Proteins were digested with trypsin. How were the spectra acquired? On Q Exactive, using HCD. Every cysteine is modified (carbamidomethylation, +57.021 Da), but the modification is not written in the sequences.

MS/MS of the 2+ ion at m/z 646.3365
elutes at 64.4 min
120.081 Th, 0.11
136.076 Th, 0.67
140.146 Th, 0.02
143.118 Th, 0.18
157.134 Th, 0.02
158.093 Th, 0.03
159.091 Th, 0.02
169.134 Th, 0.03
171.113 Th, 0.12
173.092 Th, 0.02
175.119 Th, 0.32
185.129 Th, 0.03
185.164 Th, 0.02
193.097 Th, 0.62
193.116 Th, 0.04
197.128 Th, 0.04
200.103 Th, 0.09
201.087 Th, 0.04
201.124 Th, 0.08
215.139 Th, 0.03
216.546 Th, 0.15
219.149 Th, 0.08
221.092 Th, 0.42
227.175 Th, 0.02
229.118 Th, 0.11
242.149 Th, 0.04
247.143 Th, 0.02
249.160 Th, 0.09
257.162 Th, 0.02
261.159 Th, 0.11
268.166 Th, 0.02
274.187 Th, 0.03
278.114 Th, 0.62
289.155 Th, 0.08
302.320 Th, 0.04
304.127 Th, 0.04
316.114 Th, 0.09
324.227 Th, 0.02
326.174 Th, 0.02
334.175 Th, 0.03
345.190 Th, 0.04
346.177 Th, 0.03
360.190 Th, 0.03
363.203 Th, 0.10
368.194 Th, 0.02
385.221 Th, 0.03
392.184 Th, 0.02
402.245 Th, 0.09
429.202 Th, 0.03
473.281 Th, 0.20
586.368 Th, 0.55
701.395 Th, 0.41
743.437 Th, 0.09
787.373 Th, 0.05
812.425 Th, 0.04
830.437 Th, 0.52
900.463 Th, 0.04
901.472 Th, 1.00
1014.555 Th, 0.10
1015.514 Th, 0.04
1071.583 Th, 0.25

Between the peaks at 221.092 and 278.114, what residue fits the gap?
Subtraction gives 57.022, which matches the residue mass of glycine (G) (57.021).

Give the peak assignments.
175.119: y1
274.187: y2
402.245: y3
473.281: y4
586.368: y5
701.395: y6
830.437: y7
901.472: y8
1014.555: y9
1071.583: y10
221.092: b2
278.114: b3
158.093: y1-NH3
257.162: y2-NH3
385.221: y3-NH3
812.425: y7-H2O
193.097: a2
143.118: internal-GL-CO
157.134: internal-LA-CO
171.113: internal-GL
173.092: internal-AE-CO
185.129: internal-LA
200.103: internal-AQ
201.087: internal-AE
201.124: internal-DL-CO
229.118: internal-DL
242.149: internal-GLA
316.114: internal-AED
334.175: internal-YGL
136.076: imm(Y)

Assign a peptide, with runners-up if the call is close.
GYGLAEDLAQVR
Confidence in the match: confident, 99%